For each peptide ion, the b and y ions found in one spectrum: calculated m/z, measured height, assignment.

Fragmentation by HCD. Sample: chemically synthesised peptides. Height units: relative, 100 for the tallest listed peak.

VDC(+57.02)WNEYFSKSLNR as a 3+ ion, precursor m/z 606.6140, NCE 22
1) (175.119,8) <y(1)>
2) (215.103,30) <b(2)>
3) (352.706,7) <y(6)++>
4) (375.133,28) <b(3)>
5) (426.240,5) <y(7)++>
6) (489.278,12) <y(4)>
7) (507.772,15) <y(8)++>
8) (572.293,9) <y(9)++>
9) (629.315,49) <y(10)++>
10) (704.405,7) <y(6)>
11) (722.354,89) <y(11)++>
12) (802.370,73) <y(12)++>
13) (859.883,100) <y(13)++>

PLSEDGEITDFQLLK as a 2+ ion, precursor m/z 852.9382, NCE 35
1) (147.113,58) <y(1)>
2) (211.144,100) <b(2)>
3) (260.197,25) <y(2)>
4) (298.176,38) <b(3)>
5) (373.281,12) <y(3)>
6) (427.219,19) <b(4)>
7) (501.340,10) <y(4)>
8) (542.246,20) <b(5)>
9) (648.408,27) <y(5)>
10) (728.310,19) <b(7)>
11) (763.435,17) <y(6)>
12) (841.394,12) <b(8)>
13) (864.483,36) <y(7)>
14) (977.567,13) <y(8)>
15) (1163.631,31) <y(10)>
16) (1278.658,17) <y(11)>
17) (1494.732,33) <y(13)>

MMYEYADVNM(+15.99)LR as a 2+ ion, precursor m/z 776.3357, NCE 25
1) (175.119,13) <y(1)>
2) (263.088,63) <b(2)>
3) (288.203,4) <y(2)>
4) (426.152,36) <b(3)>
5) (499.242,5) <y(8)++>
6) (549.281,34) <y(4)>
7) (555.194,26) <b(4)>
8) (645.295,25) <y(10)++>
9) (648.350,22) <y(5)>
10) (718.258,6) <b(5)>
11) (763.377,56) <y(6)>
12) (834.414,83) <y(7)>
13) (997.477,100) <y(8)>
14) (1126.520,58) <y(9)>
15) (1289.583,62) <y(10)>

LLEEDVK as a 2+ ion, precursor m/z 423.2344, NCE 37
1) (147.113,68) <y(1)>
2) (227.175,15) <b(2)>
3) (246.181,100) <y(2)>
4) (361.208,25) <y(3)>
5) (490.251,20) <y(4)>
6) (619.293,43) <y(5)>
7) (732.377,28) <y(6)>

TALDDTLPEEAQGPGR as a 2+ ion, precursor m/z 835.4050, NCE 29
1) (173.092,10) <b(2)>
2) (175.119,3) <y(1)>
3) (286.176,3) <b(3)>
4) (329.193,3) <y(3)>
5) (386.215,7) <y(4)>
6) (401.203,5) <b(4)>
7) (470.728,3) <y(9)++>
8) (514.273,3) <y(5)>
9) (516.230,5) <b(5)>
10) (585.310,6) <y(6)>
11) (617.278,7) <b(6)>
12) (714.353,3) <y(7)>
13) (730.362,4) <b(7)>
14) (827.415,1) <b(8)>
15) (843.396,3) <y(8)>
16) (940.448,100) <y(9)>
17) (1053.532,11) <y(10)>
18) (1154.580,7) <y(11)>
19) (1269.607,6) <y(12)>
20) (1384.634,8) <y(13)>
21) (1497.718,2) <y(14)>

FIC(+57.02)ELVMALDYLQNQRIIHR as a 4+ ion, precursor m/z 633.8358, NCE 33
1) (175.119,9) <y(1)>
2) (261.160,4) <b(2)>
3) (312.178,1) <y(2)>
4) (411.756,1) <y(6)++>
5) (421.190,3) <b(3)>
6) (447.590,1) <y(10)+++>
7) (468.778,5) <y(7)++>
8) (532.807,18) <y(8)++>
9) (538.346,1) <y(4)>
10) (550.233,12) <b(4)>
11) (589.349,30) <y(9)++>
12) (663.317,14) <b(5)>
13) (670.881,59) <y(10)++>
14) (728.394,100) <y(11)++>
15) (762.385,23) <b(6)>
16) (784.936,51) <y(12)++>
17) (820.455,45) <y(13)++>
18) (885.975,27) <y(14)++>
19) (893.426,7) <b(7)>
20) (935.509,3) <y(15)++>
21) (964.463,5) <b(8)>
22) (992.051,4) <y(16)++>

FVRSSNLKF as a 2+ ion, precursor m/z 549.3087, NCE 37
1) (166.086,20) <y(1)>
2) (247.144,4) <b(2)>
3) (294.181,16) <y(2)>
4) (403.245,7) <b(3)>
5) (475.775,7) <y(8)++>
6) (490.277,2) <b(4)>
7) (577.309,5) <b(5)>
8) (691.352,100) <b(6)>
9) (804.436,37) <b(7)>
10) (932.531,5) <b(8)>

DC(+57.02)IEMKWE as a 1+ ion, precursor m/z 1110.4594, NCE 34
1) (148.060,1) <y(1)>
2) (276.065,100) <b(2)>
3) (334.140,19) <y(2)>
4) (389.149,58) <b(3)>
5) (462.235,29) <y(3)>
6) (518.192,75) <b(4)>
7) (593.275,10) <y(4)>
8) (649.232,7) <b(5)>
9) (722.318,3) <y(5)>
10) (777.327,1) <b(6)>
11) (835.402,1) <y(6)>
12) (963.406,13) <b(7)>
13) (995.432,1) <y(7)>

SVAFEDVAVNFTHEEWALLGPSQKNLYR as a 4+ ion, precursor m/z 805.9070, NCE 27
1) (175.119,12) <y(1)>
2) (187.108,100) <b(2)>
3) (258.145,58) <b(3)>
4) (405.213,10) <b(4)>
5) (503.277,11) <y(8)++>
6) (531.788,20) <y(9)++>
7) (534.256,5) <b(5)>
8) (588.330,12) <y(10)++>
9) (680.391,4) <y(12)++>
10) (709.341,5) <b(13)++>
11) (768.390,29) <y(19)+++>
12) (801.413,38) <y(20)+++>
13) (825.092,39) <y(21)+++>
14) (837.952,6) <y(14)++>
15) (858.115,16) <y(22)+++>
16) (896.457,49) <y(23)+++>
17) (902.473,7) <y(15)++>
18) (908.495,6) <y(7)>
19) (939.472,71) <y(24)+++>
20) (988.494,57) <y(25)+++>
21) (1005.548,17) <y(8)>
22) (1012.173,86) <y(26)+++>
23) (1021.526,14) <y(17)++>
24) (1062.569,28) <y(9)>
25) (1095.061,15) <y(18)++>
26) (1152.082,20) <y(19)++>
27) (1201.616,12) <y(20)++>
28) (1237.135,12) <y(21)++>

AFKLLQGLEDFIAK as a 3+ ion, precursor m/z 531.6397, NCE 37
1) (147.113,44) <y(1)>
2) (218.150,94) <y(2)>
3) (219.113,15) <b(2)>
4) (331.234,26) <y(3)>
5) (347.208,14) <b(3)>
6) (460.292,55) <b(4)>
7) (478.302,43) <y(4)>
8) (573.376,26) <b(5)>
9) (593.329,54) <y(5)>
10) (687.903,8) <y(12)++>
11) (722.372,100) <y(6)>
12) (758.456,29) <b(7)>
13) (835.456,11) <y(7)>
14) (892.477,52) <y(8)>
15) (1133.620,10) <y(10)>

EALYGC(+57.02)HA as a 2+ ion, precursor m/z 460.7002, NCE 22
1) (201.087,18) <b(2)>
2) (227.114,8) <y(2)>
3) (304.118,18) <y(5)++>
4) (314.171,9) <b(3)>
5) (360.660,24) <y(6)++>
6) (387.145,7) <y(3)>
7) (396.179,1) <y(7)++>
8) (444.166,100) <y(4)>
9) (477.234,1) <b(4)>
10) (607.229,77) <y(5)>
11) (720.313,24) <y(6)>
12) (791.350,2) <y(7)>